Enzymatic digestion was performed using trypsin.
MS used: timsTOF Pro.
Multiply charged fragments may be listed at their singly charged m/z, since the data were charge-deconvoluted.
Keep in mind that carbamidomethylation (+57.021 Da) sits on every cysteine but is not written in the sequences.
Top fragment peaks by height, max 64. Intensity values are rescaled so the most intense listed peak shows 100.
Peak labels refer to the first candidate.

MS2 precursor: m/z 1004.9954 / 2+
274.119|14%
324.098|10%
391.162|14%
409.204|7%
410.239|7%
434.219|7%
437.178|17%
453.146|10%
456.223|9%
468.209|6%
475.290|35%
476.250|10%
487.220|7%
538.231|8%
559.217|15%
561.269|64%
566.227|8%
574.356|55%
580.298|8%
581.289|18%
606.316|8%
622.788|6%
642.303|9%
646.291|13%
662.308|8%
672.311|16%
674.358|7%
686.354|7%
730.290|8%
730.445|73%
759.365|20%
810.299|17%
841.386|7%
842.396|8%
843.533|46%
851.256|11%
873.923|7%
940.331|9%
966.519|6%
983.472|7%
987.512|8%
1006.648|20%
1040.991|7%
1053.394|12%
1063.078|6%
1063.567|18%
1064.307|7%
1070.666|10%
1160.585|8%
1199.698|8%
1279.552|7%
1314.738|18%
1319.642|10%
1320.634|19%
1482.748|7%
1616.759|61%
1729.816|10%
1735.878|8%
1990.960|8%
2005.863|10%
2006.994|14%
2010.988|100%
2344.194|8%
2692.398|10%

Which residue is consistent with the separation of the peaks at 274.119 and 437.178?
The observed gap, 163.059, agrees with the residue mass of tyrosine (Y), 163.063.

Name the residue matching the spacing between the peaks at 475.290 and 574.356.
The spacing comes out at 99.066. That corresponds to valine (V), residue mass 99.068.

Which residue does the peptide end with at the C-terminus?
It is lysine (K).

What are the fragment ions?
[(475.290, "y5"), (574.356, "y6"), (730.445, "y8"), (843.533, "y9"), (1070.666, "y11"), (1199.698, "y12"), (1314.738, "y13"), (1735.878, "y16"), (274.119, "b2"), (437.178, "b3"), (566.227, "b4"), (810.299, "b6"), (1053.394, "b8"), (1279.552, "b10"), (538.231, "a4"), (453.146, "internal CYE")]

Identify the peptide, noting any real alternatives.
ICYEEDENILGVVGGTLK (confidence 99%)